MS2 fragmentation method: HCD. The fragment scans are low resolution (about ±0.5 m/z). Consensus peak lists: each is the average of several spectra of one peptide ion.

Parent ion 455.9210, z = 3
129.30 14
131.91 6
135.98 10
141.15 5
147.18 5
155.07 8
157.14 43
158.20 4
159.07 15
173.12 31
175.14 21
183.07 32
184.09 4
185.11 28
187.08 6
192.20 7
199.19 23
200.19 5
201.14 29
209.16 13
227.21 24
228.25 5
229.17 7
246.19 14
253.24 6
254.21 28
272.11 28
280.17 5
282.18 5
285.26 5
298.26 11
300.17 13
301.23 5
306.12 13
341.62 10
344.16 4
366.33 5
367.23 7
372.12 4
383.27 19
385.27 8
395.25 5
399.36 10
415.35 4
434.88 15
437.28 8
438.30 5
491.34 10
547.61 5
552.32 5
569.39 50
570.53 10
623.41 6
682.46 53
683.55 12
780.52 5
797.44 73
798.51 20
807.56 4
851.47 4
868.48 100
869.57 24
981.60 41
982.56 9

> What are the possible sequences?
  LSALLADLDAHAR | firm

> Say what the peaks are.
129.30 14 n/a
131.91 6 n/a
135.98 10 n/a
141.15 5 n/a
147.18 5 n/a
155.07 8 n/a
157.14 43 y1-H2O
158.20 4 n/a
159.07 15 n/a
173.12 31 a2
175.14 21 y1
183.07 32 b2-H2O
184.09 4 n/a
185.11 28 n/a
187.08 6 n/a
192.20 7 y3++
199.19 23 n/a
200.19 5 n/a
201.14 29 b2
209.16 13 n/a
227.21 24 n/a
228.25 5 n/a
229.17 7 y2-NH3
246.19 14 y2
253.24 6 n/a
254.21 28 b3-H2O
272.11 28 b3
280.17 5 n/a
282.18 5 n/a
285.26 5 n/a
298.26 11 n/a
300.17 13 n/a
301.23 5 n/a
306.12 13 n/a
341.62 10 y6++
344.16 4 n/a
366.33 5 n/a
367.23 7 b4-H2O
372.12 4 n/a
383.27 19 y3
385.27 8 b4
395.25 5 n/a
399.36 10 y7++ or b8++
415.35 4 n/a
434.88 15 y8++
437.28 8 y4-NH3
438.30 5 n/a
491.34 10 y9++
547.61 5 n/a
552.32 5 n/a
569.39 50 y5 or b6
570.53 10 n/a
623.41 6 n/a
682.46 53 y6
683.55 12 y6 M+1
780.52 5 n/a
797.44 73 y7
798.51 20 y7 M+1
807.56 4 n/a
851.47 4 y8-NH3
868.48 100 y8
869.57 24 y8 M+1
981.60 41 y9
982.56 9 y9 M+1